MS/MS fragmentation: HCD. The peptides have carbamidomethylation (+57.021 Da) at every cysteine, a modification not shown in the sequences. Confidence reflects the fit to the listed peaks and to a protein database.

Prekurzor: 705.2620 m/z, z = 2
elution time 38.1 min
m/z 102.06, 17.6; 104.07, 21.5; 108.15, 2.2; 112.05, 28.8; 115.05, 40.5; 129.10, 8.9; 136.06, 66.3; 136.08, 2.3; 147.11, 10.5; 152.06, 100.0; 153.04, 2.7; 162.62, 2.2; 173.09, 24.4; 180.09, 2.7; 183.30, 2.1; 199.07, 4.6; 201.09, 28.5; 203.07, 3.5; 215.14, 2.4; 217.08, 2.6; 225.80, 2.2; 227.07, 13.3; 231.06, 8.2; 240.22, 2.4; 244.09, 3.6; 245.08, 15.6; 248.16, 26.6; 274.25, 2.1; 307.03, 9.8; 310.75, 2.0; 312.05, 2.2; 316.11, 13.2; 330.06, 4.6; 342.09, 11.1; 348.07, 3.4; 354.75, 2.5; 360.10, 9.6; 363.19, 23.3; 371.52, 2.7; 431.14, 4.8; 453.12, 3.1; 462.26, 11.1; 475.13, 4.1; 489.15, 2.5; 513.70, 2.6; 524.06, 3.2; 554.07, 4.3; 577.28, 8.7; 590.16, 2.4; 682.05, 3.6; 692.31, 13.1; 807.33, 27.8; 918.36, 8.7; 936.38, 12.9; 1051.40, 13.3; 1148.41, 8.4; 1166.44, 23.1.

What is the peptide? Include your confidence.
#1 (carb)-AEDDEDDDVDTK (very high, 99%)

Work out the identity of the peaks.
imm(E) = 102.06, b1 = 115.05, y1-18 = 129.10, y1 = 147.11, b2 = 244.09, y2 = 248.16, internal EDD-18 = 342.09, internal EDD = 360.10, y3 = 363.19, y4 = 462.26, internal DDED = 475.13, internal EDDE = 489.15, y5 = 577.28, y6 = 692.31, y7 = 807.33, y8-18 = 918.36, y8 = 936.38, y9 = 1051.40, y10-18 = 1148.41, y10 = 1166.44